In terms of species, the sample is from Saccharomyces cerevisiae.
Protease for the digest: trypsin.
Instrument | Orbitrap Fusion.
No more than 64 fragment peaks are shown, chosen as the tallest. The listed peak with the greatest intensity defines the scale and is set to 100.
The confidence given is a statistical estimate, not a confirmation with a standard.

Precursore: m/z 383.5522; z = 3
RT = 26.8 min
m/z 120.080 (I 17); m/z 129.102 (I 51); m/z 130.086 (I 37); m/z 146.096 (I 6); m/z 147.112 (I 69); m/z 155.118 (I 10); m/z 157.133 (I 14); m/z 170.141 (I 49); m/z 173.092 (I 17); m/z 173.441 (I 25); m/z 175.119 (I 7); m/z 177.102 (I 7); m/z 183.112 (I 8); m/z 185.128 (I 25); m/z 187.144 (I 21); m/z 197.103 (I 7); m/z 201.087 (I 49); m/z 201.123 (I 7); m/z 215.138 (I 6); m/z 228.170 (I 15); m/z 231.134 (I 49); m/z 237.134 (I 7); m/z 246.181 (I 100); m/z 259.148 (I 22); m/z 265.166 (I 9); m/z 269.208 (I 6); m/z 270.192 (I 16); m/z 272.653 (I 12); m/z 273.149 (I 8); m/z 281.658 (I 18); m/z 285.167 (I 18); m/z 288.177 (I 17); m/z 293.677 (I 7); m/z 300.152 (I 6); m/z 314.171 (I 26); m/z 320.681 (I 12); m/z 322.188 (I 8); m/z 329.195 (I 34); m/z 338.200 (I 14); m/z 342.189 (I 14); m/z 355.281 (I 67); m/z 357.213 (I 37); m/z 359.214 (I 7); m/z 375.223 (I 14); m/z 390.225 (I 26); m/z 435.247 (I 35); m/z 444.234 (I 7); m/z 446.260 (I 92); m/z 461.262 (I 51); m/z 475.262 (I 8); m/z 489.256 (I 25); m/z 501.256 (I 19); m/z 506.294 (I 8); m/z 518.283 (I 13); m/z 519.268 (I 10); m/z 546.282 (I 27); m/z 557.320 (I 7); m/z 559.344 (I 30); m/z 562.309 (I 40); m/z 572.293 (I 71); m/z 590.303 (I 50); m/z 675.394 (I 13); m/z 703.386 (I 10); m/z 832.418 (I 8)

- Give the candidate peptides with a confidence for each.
  - AGRGFTLAEVK | secure, 99%

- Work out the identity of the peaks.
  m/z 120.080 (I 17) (Imm-F); m/z 129.102 (I 51) (y1-H2O); m/z 130.086 (I 37) (y1-NH3); m/z 146.096 (I 6) (unknown); m/z 147.112 (I 69) (y1); m/z 155.118 (I 10) (unknown); m/z 157.133 (I 14) (unknown); m/z 170.141 (I 49) (unknown); m/z 173.092 (I 17) (unknown); m/z 173.441 (I 25) (unknown); m/z 175.119 (I 7) (unknown); m/z 177.102 (I 7) (unknown); m/z 183.112 (I 8) (unknown); m/z 185.128 (I 25) (unknown); m/z 187.144 (I 21) (unknown); m/z 197.103 (I 7) (unknown); m/z 201.087 (I 49) (unknown); m/z 201.123 (I 7) (unknown); m/z 215.138 (I 6) (unknown); m/z 228.170 (I 15) (y2-H2O); m/z 231.134 (I 49) (unknown); m/z 237.134 (I 7) (unknown); m/z 246.181 (I 100) (y2); m/z 259.148 (I 22) (unknown); m/z 265.166 (I 9) (unknown); m/z 269.208 (I 6) (unknown); m/z 270.192 (I 16) (unknown); m/z 272.653 (I 12) (unknown); m/z 273.149 (I 8) (unknown); m/z 281.658 (I 18) (unknown); m/z 285.167 (I 18) (b3); m/z 288.177 (I 17) (unknown); m/z 293.677 (I 7) (unknown); m/z 300.152 (I 6) (internal AEV); m/z 314.171 (I 26) (internal LAE); m/z 320.681 (I 12) (unknown); m/z 322.188 (I 8) (y6-NH3^2+); m/z 329.195 (I 34) (unknown); m/z 338.200 (I 14) (unknown); m/z 342.189 (I 14) (b4); m/z 355.281 (I 67) (unknown); m/z 357.213 (I 37) (y3-H2O); m/z 359.214 (I 7) (unknown); m/z 375.223 (I 14) (y3); m/z 390.225 (I 26) (unknown); m/z 435.247 (I 35) (unknown); m/z 444.234 (I 7) (unknown); m/z 446.260 (I 92) (y4); m/z 461.262 (I 51) (a5); m/z 475.262 (I 8) (unknown); m/z 489.256 (I 25) (b5); m/z 501.256 (I 19) (unknown); m/z 506.294 (I 8) (unknown); m/z 518.283 (I 13) (unknown); m/z 519.268 (I 10) (unknown); m/z 546.282 (I 27) (unknown); m/z 557.320 (I 7) (unknown); m/z 559.344 (I 30) (y5); m/z 562.309 (I 40) (a6); m/z 572.293 (I 71) (b6-H2O); m/z 590.303 (I 50) (b6); m/z 675.394 (I 13) (a7); m/z 703.386 (I 10) (b7); m/z 832.418 (I 8) (unknown)

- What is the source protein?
  Large ribosomal subunit protein eL13A (RPL13A, Q12690), residues 71 to 81 (shared; other genes: 1).

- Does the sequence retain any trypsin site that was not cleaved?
  Uncut after R3; total 1.